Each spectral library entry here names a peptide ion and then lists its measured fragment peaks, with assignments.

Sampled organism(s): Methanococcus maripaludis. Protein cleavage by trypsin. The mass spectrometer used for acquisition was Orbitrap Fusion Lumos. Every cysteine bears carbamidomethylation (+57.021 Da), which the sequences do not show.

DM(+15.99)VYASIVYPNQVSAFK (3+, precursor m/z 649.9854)
120.080	34	imm F
129.101	12	y1-H2O
136.075	89	imm Y
147.112	10	y1
173.127	30	internal-SI-CO
175.117	10	?
178.299	8	?
182.043	10	?
185.164	9	?
201.122	15	internal-SI
212.101	13	internal-PN
263.068	30	b2
340.160	20	internal-PNQ
362.137	23	b3
390.106	8	?
424.733	8	?
425.235	10	?
439.227	10	internal-PNQV
445.175	8	?
445.738	38	y8++
452.247	18	y4
525.199	11	b4
527.271	17	y9++
544.245	8	?
551.317	12	y5
596.237	12	b5
665.257	14	b6-H2O
683.267	15	b6
707.303	10	?
778.342	22	b7-H2O
793.416	14	y7
796.354	8	b7
848.457	28	?
849.461	53	?
870.465	12	?
871.457	9	?
875.445	9	?
890.469	100	y8
895.420	10	b8
1053.530	31	y9
Probability: 99%

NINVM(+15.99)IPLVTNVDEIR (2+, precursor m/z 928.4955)
149.227	2	?
149.252	4	?
149.262	2	?
175.117	3	y1
178.320	2	?
186.122	2	internal-NV-CO
200.138	10	a2
214.117	2	internal-NV
228.133	11	b2
233.131	2	?
247.109	2	internal-VM(+15.99)
288.202	5	y2
325.150	2	b3-NH3
342.176	11	b3
361.152	8	internal-NVM(+15.99)
413.249	2	a4
417.244	6	y3
441.244	8	b4
474.235	4	internal-INVM(+15.99)
532.270	2	y4
571.256	3	b5-NH3
588.279	9	b5
637.359	2	b6-CH4SO
684.337	3	b6-NH3
701.362	6	b6
745.380	3	y6
846.428	10	y7
896.500	2	precursor-CH4SO++
945.497	5	y8
1058.575	3	y9
1138.604	3	y10-NH3
1155.631	100	y10
1268.712	15	y11
1278.692	2	?
1351.750	10	y12-CH4SO
1415.750	10	y12
1450.821	2	y13-CH4SO
1514.809	3	y13
1564.887	2	?
1628.843	2	?
Probability: 99%